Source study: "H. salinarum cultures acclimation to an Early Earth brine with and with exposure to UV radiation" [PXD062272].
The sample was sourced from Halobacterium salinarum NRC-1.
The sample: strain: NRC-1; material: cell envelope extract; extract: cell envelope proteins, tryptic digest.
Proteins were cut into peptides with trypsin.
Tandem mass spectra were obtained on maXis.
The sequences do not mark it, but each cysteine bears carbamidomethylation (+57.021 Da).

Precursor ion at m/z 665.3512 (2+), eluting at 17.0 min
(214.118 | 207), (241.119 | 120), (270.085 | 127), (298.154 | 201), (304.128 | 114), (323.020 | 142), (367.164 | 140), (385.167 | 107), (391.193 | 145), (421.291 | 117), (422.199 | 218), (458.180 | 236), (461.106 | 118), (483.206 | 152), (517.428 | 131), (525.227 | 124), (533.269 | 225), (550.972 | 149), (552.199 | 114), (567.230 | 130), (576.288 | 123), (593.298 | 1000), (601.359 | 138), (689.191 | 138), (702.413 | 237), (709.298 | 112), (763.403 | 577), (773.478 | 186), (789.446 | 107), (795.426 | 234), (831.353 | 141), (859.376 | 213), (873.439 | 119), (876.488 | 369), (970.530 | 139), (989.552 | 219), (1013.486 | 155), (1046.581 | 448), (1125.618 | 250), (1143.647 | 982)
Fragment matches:
y5+ 601.36
y6+ 702.41
y7+ 789.45
y9+ 989.55
y10+ 1046.58
y11+ 1143.65
y11-H2O+ 1125.62
Peptide call: DAPGSISTILAER
Est. probability: 0.90
Lower-ranked matches: DAPGISSTILAER 0.05
These differ by one swap of neighbours.
Modifications: none
Calculated monoisotopic mass: 1328.6936 Da
Bonds covered: 6 of 12
Protein: Alkaline phosphatase (aph, Q9HHP0)
Residues: 413-425
Residues the ladder does not order: D1-A2, S5-I6, I9-R13